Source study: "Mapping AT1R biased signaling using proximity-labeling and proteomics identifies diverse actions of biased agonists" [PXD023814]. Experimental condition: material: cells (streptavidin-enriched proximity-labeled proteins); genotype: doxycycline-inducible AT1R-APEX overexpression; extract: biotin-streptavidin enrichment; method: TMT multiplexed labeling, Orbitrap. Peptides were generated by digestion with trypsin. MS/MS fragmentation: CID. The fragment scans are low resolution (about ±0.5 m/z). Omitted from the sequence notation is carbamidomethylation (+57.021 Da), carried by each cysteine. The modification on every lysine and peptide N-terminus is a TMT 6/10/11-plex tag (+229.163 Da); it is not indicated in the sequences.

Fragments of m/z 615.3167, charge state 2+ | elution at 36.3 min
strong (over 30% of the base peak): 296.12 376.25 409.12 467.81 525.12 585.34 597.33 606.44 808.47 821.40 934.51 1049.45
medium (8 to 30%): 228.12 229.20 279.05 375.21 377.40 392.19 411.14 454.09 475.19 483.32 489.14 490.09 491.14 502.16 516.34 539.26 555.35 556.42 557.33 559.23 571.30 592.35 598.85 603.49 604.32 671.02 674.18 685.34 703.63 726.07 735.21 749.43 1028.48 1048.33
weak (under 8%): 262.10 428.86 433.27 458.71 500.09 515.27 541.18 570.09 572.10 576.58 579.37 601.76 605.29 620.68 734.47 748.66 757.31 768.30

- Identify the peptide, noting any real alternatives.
    DTIDFLNY | confident, 98%

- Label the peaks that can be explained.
  y(2)-NH3 = 279.05, y(2) = 296.12, y(3)-NH3 = 392.19, y(3) = 409.12, y(4)-NH3 = 539.26, b(3)-H2O = 541.18, b(3) = 559.23, prec-H2O²⁺ = 606.44, y(5) = 671.02, b(4) = 674.18, b(5) = 821.40, b(6) = 934.51, b(7) = 1048.33

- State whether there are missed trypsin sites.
  The peptide contains none.

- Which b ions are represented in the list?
  b3, b4, b5, b6 and b7.

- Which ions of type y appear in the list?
  y2, y3 and y5.

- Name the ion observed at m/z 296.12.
  m/z 296.12 is assigned as y(2), that is, the last 2 residues (NY), charge 1+.